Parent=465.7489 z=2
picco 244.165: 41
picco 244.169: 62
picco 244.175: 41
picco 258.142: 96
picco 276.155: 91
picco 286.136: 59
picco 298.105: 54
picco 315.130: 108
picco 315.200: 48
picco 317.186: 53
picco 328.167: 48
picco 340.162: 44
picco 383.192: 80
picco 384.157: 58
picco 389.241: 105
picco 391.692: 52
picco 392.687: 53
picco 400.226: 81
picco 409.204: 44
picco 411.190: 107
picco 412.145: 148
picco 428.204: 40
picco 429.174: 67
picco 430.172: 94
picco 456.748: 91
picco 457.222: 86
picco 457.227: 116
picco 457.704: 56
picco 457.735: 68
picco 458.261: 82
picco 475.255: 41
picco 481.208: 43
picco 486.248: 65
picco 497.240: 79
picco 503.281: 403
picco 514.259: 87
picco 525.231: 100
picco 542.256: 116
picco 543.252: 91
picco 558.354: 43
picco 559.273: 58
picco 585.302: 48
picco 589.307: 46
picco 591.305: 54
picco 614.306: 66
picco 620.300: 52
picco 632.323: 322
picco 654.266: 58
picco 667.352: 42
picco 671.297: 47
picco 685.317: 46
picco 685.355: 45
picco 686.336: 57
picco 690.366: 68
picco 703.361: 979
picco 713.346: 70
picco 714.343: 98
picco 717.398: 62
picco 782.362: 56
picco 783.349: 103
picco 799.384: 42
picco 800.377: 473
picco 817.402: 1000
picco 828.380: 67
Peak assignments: y2 +EK at 276.155, y3 +I at 389.241, y4 +N at 503.281, y5 +E at 632.323, y6 +A at 703.361, y7 +N at 817.402, y7 2+ at 409.204, b5 at 542.256, y2-H2O at 258.142, y6-H2O at 685.355, y6-NH3 at 686.336, y7-NH3 at 800.377, b4-NH3 at 411.190, b5-NH3 at 525.231, a5 at 514.259, int NAE at 315.130, int NAEN at 429.174
Candidate: LNAENIEK
Confidence: high
Alternative assignments: nothing close
Modifications: none | Chemical formula: C39H67N11O15 | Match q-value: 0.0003 | Organism: Phocaeicola dorei

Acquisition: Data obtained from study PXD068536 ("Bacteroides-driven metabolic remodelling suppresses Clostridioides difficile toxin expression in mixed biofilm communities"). Sample organism: Phocaeicola dorei CL02T00C15. Protease used: trypsin. The instrument in this experiment was timsTOF Pro.